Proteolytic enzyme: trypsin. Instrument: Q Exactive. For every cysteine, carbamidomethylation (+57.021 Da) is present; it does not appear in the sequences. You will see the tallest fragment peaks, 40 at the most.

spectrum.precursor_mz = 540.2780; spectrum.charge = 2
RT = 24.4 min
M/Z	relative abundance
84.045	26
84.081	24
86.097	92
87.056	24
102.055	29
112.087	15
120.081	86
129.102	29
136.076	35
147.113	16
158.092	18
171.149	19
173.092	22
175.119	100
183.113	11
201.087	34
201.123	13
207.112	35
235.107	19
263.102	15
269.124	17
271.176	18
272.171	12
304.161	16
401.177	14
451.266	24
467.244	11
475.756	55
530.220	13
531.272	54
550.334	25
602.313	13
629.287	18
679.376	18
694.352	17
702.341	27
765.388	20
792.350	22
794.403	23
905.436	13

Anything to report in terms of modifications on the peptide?
No modifications to list.

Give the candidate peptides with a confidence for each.
ERDEVYLR [99%]

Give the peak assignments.
y1 at 175.119, y3 at 451.266, y4 at 550.334, y5 at 679.376, y6 at 794.403, y7 2+ at 475.756, b3 at 401.177, b4 at 530.220, b5 at 629.287, b6 at 792.350, b7 at 905.436, y1-NH3 at 158.092, y2-NH3 at 271.176, y7-NH3 2+ at 467.244, b2-NH3 at 269.124, a1 at 102.055, precursor-H2O 2+ at 531.272, Imm-E-H2O at 84.045, Imm-L/I at 86.097, Imm-R-NH3 at 112.087, Imm-Y at 136.076

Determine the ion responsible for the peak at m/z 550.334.
m/z: 550.334 | Ion: y4 | Description: the last 4 residues (VYLR), charge 1+

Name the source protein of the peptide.
Complement C1q-like protein 4 (LOC115589657, A0A671W0R3), residues 138 to 145.

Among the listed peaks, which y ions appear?
y1, y3, y4, y5, y6 and y7.